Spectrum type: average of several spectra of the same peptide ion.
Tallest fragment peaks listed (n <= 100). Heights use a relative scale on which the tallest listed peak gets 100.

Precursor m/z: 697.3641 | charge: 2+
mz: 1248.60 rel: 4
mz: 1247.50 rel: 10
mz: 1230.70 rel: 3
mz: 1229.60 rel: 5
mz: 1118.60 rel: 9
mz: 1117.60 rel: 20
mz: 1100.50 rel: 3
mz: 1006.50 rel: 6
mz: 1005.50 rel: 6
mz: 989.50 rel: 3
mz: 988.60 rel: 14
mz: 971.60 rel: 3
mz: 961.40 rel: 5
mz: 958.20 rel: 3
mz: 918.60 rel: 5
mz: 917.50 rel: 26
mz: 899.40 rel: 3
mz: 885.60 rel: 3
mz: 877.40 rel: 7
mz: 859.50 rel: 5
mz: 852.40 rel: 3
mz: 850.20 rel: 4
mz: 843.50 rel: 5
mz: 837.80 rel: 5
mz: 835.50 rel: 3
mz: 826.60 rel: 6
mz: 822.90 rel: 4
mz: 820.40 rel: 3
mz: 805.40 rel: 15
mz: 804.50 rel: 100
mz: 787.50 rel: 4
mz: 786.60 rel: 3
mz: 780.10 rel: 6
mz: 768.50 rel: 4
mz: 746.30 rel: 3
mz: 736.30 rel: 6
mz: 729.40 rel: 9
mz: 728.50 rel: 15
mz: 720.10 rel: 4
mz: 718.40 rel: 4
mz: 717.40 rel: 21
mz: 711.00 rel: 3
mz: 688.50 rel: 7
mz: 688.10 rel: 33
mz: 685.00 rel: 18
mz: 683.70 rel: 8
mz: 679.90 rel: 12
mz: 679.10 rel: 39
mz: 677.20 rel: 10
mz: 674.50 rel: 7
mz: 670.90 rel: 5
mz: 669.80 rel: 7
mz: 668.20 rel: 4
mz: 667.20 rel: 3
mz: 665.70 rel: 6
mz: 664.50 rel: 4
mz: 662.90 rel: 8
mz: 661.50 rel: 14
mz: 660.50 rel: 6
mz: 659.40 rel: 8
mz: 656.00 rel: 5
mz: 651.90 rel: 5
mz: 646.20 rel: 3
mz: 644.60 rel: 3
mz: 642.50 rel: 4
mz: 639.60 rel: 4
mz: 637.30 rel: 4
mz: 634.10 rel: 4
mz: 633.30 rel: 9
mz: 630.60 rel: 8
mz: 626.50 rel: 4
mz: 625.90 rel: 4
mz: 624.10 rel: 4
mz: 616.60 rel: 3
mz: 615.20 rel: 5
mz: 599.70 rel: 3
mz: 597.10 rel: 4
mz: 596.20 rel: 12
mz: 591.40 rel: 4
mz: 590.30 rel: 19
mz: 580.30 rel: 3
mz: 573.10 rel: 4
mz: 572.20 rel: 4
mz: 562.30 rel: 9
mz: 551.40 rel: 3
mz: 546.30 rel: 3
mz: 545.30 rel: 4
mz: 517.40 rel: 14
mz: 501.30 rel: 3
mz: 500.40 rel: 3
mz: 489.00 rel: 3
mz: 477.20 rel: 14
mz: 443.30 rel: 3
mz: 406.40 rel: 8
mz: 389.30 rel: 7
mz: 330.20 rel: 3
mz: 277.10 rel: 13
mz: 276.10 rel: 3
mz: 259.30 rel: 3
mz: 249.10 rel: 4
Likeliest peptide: FEEAISSLQLEK
Est. probability: 0.99
Modifications: none | Chemical formula: C62H100N14O22 | Share of listed intensity explained: 49% | From protein: Nucleoporin nup211 (nup211, O74424) | Protein positions: 693-704 | Taxon: Schizosaccharomyces pombe | Order not fixed by the main ion series: F1-E2, S7-L8
Labelled peaks: 249.10 [a(2)], 276.10 [y(2)], 277.10 [b(2)], 389.30 [y(3)], 477.20 [b(4)], 517.40 [y(4)], 562.30 [a(5)], 572.20 [b(5)-H2O], 590.30 [b(5)], 591.40 [b(5) M+1], 659.40 [b(6)-H2O], 677.20 [b(6)], 688.10 [p-H2O++], 717.40 [y(6)], 718.40 [y(6) M+1], 746.30 [b(7)-H2O], 804.50 [y(7)], 805.40 [y(7) M+1], 859.50 [b(8)-H2O], 877.40 [b(8)], 917.50 [y(8)], 918.60 [y(8) M+1], 988.60 [y(9)], 989.50 [y(9) M+1], 1005.50 [b(9)], 1117.60 [y(10)], 1118.60 [b(10)], 1247.50 [b(11)], 1248.60 [b(11) M+1]

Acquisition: The biological source of the sample is Schizosaccharomyces pombe. The data were collected using CID fragmentation. Fragment m/z values are accurate only to about 0.5.